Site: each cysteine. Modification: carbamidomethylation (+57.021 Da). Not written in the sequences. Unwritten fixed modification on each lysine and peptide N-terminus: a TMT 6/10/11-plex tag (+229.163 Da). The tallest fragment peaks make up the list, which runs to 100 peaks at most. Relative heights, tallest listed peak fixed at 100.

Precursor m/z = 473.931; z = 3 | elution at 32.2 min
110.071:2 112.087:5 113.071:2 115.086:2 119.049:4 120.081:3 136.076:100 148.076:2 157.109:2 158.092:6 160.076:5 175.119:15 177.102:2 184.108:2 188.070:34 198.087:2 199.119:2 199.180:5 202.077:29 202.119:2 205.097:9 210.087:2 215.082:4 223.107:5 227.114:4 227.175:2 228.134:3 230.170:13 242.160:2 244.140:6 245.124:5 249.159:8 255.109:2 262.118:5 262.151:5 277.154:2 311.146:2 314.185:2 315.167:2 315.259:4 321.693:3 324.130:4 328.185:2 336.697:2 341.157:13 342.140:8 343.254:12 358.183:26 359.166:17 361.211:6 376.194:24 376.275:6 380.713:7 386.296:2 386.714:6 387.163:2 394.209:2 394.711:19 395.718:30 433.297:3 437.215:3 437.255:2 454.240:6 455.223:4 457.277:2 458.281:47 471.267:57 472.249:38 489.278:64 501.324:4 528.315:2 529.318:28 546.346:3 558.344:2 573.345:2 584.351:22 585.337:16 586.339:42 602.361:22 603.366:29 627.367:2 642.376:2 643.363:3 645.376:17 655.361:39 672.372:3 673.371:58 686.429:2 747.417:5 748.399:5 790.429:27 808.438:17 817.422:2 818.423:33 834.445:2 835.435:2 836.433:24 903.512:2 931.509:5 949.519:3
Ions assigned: 112.09 is Imm-R-NH3, 136.08 is Imm-Y, 157.11 is y1-H2O, 158.09 is y1-NH3, 175.12 is y1, 199.18 is internal-IL-CO, 227.11 is y2-NH3, 227.18 is internal-IL, 228.13 is internal-LN, 230.17 is tag ion, 244.14 is y2, 249.16 is internal-YI-CO, 277.15 is internal-YI, 315.26 is a1, 341.16 is y3-NH3, 343.25 is b1, 358.18 is y3, 454.24 is y4-NH3, 458.28 is b2, 471.27 is y4, 501.32 is a3, 529.32 is b3, 558.34 is a4, 584.35 is y5, 586.34 is b4, 645.38 is a5, 655.36 is b5-H2O, 673.37 is b5, 747.42 is y6, 808.44 is a6, 817.42 is y7-NH3, 818.42 is b6-H2O, 834.45 is y7, 836.43 is b6, 931.51 is b7-H2O, 949.52 is b7
First choice: LDAGSYILNS[Dehydrated]R, favoured
Measured neutral mass: 1418.771 Da

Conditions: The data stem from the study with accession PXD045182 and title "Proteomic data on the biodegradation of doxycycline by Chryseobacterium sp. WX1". The material is from Chryseobacterium sp. P567. The digesting enzyme was trypsin. How were the spectra acquired? On Orbitrap Exploris 480, using HCD.